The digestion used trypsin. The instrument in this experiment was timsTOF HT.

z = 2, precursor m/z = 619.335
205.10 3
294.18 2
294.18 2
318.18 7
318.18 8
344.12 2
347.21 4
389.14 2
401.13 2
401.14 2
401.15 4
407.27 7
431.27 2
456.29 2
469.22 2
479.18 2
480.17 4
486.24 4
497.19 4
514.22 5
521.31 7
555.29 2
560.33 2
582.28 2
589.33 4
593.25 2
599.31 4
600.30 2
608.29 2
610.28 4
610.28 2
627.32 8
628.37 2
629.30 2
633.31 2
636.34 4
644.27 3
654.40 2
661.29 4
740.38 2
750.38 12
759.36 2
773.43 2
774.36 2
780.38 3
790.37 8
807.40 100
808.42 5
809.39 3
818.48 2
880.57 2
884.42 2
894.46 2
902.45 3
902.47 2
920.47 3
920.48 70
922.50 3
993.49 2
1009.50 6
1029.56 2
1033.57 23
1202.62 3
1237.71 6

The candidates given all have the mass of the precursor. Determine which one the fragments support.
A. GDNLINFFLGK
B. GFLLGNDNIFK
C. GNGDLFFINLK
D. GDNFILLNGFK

B - GFLLGNDNIFK. b and y ions with a match: 2 for A, 11 for B, 1 for C and 2 for D.

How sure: 99%
Ions assigned: b2+ = 205.10; y2+ = 294.18; b3+ = 318.18; internal-NDN = 344.12; y3+ = 407.27; b4+ = 431.27; y4+ = 521.31; y5+ = 636.34; y6+ = 750.38; y7-NH3+ = 790.37; y7+ = 807.40; y8-H2O+ = 902.47; y8+ = 920.48; y9+ = 1033.57